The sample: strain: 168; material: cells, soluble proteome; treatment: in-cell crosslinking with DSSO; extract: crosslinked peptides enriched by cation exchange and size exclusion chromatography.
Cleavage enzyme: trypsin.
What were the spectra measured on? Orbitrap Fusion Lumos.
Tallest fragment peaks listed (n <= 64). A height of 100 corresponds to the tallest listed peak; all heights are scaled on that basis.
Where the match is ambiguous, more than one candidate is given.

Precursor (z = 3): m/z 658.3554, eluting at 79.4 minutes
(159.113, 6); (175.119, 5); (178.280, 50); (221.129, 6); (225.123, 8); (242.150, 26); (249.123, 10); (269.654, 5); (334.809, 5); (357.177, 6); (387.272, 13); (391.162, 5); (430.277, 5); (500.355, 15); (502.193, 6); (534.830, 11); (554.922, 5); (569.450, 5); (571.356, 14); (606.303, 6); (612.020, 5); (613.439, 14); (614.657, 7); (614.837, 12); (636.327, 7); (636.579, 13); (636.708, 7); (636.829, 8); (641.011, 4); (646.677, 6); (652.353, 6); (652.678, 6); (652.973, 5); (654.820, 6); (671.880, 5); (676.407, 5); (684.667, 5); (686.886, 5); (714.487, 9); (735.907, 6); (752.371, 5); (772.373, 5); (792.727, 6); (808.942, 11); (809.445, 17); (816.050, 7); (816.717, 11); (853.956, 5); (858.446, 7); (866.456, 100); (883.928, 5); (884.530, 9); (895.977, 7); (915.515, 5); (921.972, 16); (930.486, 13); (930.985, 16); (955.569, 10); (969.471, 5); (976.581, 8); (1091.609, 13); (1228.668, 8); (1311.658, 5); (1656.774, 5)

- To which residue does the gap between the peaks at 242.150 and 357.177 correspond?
  Observed 115.027, residue mass 115.027, matched to aspartate (D).

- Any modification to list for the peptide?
  None.

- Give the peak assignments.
  175.119 = y1, 221.129 = int(FT-CO), 225.123 = b2-NH3, 242.150 = b2, 249.123 = int(FT), 357.177 = b3, 387.272 = y3, 391.162 = int(QDF), 500.355 = y4, 613.439 = y5, 614.837 = y10^2, 652.353 = precursor-H2O^3, 652.678 = precursor-NH3^3, 714.487 = y6, 808.942 = y13^2, 809.445 = y13^2+i, 866.456 = y14^2, 921.972 = y15-NH3^2, 930.486 = y15^2, 930.985 = y15^2+i, 976.581 = y8, 1091.609 = y9, 1228.668 = y10

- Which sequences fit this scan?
  LQDFQLHDDFTLIVLR
Conf.: 99%